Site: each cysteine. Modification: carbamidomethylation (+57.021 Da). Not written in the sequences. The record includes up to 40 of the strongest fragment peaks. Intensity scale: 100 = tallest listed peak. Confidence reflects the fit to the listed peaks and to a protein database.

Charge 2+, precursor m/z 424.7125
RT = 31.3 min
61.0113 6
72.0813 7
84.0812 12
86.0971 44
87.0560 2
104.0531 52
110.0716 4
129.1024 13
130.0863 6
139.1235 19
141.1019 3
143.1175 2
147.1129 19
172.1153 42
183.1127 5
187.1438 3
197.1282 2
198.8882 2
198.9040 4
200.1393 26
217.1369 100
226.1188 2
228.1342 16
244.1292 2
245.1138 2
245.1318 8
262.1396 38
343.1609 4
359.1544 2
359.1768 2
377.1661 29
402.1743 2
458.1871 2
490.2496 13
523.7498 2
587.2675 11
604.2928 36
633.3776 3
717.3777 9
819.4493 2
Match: MINIDDK
Estimated confidence: near certain, 99%
Formula: C35H61N9O13S
Monoisotopic mass: 847.4110 Da
Precursor error: -0.6 ppm
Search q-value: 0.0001
Source protein: Putative rab-2,4,14 (G4VRU0)
Organism: Schistosoma mansoni
Neutral mass: 847.410 Da
Residues the ladder does not order: none
Fragment assignments: 147.1129 y1; 262.1396 y2; 377.1661 y3; 490.2496 y4; 604.2928 y5; 717.3777 y6; 245.1318 b2; 359.1768 b3; 129.1024 y1-H2O; 130.0863 y1-NH3; 244.1292 y2-H2O; 245.1138 y2-NH3; 359.1544 y3-H2O; 587.2675 y5-NH3; 217.1369 a2; 200.1393 internal IN-CO; 228.1342 internal IN; 343.1609 internal NID; 458.1871 internal NIDD; 84.0812 imm. K-NH3; 86.0971 imm. L/I; 87.0560 imm. N; 104.0531 imm. M

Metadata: Sample: Schistosoma mansoni. Peptides were produced with trypsin as the protease.